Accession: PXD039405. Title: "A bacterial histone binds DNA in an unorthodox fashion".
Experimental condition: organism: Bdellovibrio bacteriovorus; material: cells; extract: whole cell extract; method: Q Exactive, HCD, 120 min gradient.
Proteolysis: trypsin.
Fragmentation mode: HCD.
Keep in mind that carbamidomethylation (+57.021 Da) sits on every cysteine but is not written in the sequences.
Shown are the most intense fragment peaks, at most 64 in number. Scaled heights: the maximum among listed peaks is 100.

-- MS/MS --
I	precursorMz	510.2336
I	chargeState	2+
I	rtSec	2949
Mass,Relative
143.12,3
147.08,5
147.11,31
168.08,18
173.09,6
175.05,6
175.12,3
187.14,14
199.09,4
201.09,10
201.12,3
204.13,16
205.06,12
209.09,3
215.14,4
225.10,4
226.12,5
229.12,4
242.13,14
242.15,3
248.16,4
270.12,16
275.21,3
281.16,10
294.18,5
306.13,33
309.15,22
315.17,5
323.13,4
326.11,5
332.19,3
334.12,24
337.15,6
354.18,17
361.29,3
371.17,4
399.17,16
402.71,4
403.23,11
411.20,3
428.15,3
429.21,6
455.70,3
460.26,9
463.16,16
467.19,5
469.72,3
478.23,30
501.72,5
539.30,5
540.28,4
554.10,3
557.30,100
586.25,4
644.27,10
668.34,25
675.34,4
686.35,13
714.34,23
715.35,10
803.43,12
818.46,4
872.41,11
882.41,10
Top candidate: M[Oxidation]WEPGAQGK
Reliability: high
Not ruled out: none in contention
Modified residues: oxidation on M1
Theoretical neutral mass: 1018.4542 Da
Precursor mass error: -1.5 ppm
Backbone bonds with an ion: 8 of 8
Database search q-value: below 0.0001
Source protein: Phosphate-binding protein (pstS, Q6MMH3)
Location: 129-137
Observed mass: 1018.453 Da
Peak identities:
mz,ion
147.11,y1
204.13,y2
226.12,internal PGA
270.12,b2-CH4SO
306.13,a2
315.17,y3-NH3
332.19,y3
334.12,b2
354.18,internal PGAQ
399.17,b3-CH4SO
403.23,y4
411.20,internal PGAQG
460.26,y5
463.16,b3
501.72,p-NH3²⁺
540.28,y6-NH3
557.30,y6
668.34,y7-H2O
686.35,y7
872.41,y8